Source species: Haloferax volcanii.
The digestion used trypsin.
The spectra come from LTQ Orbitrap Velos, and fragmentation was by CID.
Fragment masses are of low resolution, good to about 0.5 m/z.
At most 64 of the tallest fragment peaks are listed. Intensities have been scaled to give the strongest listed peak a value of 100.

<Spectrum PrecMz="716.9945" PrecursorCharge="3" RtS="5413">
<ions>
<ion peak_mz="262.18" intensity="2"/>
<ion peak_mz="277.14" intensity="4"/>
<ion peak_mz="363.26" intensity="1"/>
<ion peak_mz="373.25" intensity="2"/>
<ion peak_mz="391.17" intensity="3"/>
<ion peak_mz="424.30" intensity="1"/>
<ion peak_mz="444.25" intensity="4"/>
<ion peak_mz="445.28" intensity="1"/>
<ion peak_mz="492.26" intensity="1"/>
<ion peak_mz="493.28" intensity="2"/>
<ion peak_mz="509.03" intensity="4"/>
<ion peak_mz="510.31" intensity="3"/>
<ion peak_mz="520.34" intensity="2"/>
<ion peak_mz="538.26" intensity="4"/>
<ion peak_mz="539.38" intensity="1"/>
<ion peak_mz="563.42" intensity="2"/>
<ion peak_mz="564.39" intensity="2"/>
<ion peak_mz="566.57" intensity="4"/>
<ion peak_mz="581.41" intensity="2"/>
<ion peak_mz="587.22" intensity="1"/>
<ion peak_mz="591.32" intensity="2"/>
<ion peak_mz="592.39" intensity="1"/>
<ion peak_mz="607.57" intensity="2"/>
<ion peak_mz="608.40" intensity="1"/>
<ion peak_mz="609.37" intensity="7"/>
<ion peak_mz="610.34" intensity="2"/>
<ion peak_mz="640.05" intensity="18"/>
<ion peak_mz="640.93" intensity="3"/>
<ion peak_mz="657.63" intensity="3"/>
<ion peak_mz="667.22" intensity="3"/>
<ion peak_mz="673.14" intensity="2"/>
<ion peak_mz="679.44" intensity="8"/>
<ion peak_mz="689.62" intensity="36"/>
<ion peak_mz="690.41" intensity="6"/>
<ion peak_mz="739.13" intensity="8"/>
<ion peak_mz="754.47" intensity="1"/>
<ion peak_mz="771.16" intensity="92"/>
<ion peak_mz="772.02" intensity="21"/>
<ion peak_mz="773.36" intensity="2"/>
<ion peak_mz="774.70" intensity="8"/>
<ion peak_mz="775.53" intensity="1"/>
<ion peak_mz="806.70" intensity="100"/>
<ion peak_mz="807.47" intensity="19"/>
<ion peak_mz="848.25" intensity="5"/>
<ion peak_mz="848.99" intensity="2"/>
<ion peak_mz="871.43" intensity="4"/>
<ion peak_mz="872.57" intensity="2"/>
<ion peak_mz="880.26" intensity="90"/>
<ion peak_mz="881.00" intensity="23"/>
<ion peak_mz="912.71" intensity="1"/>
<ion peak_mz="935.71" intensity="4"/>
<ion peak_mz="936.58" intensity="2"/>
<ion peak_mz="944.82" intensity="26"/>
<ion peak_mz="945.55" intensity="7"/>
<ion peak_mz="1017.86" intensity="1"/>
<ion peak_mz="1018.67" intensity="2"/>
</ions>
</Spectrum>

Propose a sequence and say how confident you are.
GGFEFAYVM(ox)DNLAEERER (prob. 99%)

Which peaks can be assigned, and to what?
mz,ion
566.57,y(9) 2+
640.05,y(10) 2+
689.62,y(11) 2+
771.16,y(12) 2+
806.70,y(13) 2+
880.26,y(14) 2+
944.82,y(15) 2+
679.44,y(16) 3+
391.17,b(4)
538.26,b(5)
609.37,b(6)
871.43,b(8)
539.38,b(5) isotope
610.34,b(6) isotope
872.57,b(8) isotope

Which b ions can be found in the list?
b4, b5, b6 and b8.

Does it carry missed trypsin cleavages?
Missed after R16; count 1.

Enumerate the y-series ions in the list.
y9, y10, y11, y12, y13, y14, y15 and y16.